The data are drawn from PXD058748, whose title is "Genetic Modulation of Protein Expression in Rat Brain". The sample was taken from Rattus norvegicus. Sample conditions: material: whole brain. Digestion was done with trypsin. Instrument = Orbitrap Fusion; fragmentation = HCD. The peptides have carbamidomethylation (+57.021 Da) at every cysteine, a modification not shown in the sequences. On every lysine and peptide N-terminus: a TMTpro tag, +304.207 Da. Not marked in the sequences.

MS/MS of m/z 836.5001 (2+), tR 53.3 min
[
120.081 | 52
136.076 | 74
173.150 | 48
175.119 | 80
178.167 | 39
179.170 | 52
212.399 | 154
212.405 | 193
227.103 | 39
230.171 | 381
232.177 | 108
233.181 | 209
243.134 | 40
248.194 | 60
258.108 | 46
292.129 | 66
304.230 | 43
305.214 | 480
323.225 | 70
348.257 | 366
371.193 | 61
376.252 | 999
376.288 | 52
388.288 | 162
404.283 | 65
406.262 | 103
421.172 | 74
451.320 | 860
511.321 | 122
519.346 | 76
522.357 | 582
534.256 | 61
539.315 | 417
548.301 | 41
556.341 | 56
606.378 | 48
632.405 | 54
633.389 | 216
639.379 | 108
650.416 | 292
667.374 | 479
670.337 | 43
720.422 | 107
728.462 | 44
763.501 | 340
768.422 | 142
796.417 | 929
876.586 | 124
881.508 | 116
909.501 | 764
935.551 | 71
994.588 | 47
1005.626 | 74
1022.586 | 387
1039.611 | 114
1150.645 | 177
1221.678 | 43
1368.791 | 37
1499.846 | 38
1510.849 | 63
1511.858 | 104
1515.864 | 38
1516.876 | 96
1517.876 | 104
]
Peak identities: 451.32 y1 | 522.36 y2 | 650.42 y3 | 763.50 y4 | 876.59 y5 | 1005.63 y6 | 376.25 b1 | 667.37 b3 | 796.42 b4 | 909.50 b5 | 1022.59 b6 | 1150.65 b7 | 1221.68 b8 | 632.41 y3-H2O | 633.39 y3-NH3 | 348.26 a1 | 639.38 a3 | 768.42 a4 | 881.51 a5 | 994.59 a6 | 243.13 internal EL | 292.13 internal QY | 421.17 internal QYE | 534.26 internal QYEL | 136.08 Y immonium | 305.21 cleaved tag
Potential peptides:
- AQYELIQAK - favoured, 75%
- other - outside chance, 25%